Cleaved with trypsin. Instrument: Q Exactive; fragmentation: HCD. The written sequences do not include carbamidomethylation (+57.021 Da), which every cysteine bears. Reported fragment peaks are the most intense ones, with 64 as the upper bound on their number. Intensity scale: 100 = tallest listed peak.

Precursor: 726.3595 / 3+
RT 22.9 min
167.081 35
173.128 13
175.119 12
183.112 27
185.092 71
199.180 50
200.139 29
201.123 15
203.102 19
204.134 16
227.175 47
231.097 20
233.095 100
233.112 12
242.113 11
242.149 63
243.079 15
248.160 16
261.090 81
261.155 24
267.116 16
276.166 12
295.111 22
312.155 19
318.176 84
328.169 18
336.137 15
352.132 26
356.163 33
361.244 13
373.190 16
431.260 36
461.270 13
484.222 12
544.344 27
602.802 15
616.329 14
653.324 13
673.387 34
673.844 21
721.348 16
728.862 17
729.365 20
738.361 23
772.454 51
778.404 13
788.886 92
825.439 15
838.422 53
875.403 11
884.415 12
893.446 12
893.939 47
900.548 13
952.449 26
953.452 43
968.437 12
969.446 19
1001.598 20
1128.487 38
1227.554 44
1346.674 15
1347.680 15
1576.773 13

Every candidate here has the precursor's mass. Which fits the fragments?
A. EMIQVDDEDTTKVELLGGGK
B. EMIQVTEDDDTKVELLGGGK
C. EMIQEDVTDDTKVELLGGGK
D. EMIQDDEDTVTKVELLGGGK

B, that is, EMIQVTEDDDTKVELLGGGK. b and y ions matched to peaks: 13 for A, 17 for B, 12 for C and 11 for D.

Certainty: secure
Fragment ions:
233.095  a2
788.886  y15 2+
318.176  y4
261.090  b2
242.149  internal-IQ
838.422  y16 2+
772.454  y8
199.180  internal-LL-CO
893.939  y17-NH3 2+
227.175  internal-LL
431.260  y5
673.387  y7
356.163  b3-H2O
183.112  internal-VT-H2O
544.344  y6
261.155  y3
738.361  y14 2+
673.844  y13 2+
231.097  internal-TE
729.365  y14-H2O 2+
1001.598  y10
203.102  internal-TE-CO
204.134  y2
373.190  internal-MIQ
201.123  internal-VT
243.079  b2-H2O
1347.680  y13 isotope
1346.674  y13
616.329  y12 2+
900.548  y9
1576.773  y15
173.128  internal-VT-CO
893.446  y17-H2O 2+
484.222  b4-H2O